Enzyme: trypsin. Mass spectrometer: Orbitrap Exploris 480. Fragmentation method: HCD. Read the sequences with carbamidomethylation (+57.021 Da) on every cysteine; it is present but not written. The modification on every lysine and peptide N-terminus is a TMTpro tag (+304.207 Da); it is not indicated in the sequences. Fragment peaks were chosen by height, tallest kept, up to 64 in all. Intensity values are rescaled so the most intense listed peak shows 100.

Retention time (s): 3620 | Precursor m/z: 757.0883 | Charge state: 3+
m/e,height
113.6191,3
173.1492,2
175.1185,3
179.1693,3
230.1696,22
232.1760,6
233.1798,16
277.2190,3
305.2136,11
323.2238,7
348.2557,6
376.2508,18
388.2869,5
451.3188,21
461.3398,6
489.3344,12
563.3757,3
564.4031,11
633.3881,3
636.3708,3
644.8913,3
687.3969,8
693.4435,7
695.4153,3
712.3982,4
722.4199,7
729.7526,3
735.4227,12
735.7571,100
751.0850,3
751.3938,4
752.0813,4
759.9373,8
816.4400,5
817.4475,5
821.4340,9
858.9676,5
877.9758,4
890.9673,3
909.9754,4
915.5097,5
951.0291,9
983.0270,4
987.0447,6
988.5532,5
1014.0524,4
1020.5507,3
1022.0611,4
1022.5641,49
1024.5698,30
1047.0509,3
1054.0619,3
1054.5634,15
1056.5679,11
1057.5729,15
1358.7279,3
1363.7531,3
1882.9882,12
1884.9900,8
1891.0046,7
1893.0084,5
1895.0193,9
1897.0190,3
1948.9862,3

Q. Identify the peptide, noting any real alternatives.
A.
- ALM[+15.9949]DETM[+31.9898]KELK (90%)

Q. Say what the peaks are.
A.
305.2136  cleaved tag
348.2557  a1
376.2508  b1
451.3188  y1
461.3398  a2
489.3344  b2
563.3757  y4(2+)
564.4031  y2
636.3708  b3
644.8913  y5(2+)
687.3969  b4-CH4SO
693.4435  y3
695.4153  y6(2+)
735.7571  precursor-CH4SO(3+)
751.0850  precursor-H2O(3+)
751.3938  b4
759.9373  y7(2+)
816.4400  b5-CH4SO
817.4475  y8(2+)
858.9676  y9-CH4SO(2+)
890.9673  y9(2+)
909.9754  b10(2+)

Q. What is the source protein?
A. Apolipoprotein E (APOE, P02649), residues 80 to 90.

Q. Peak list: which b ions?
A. b1, b2, b3, b4 and b10.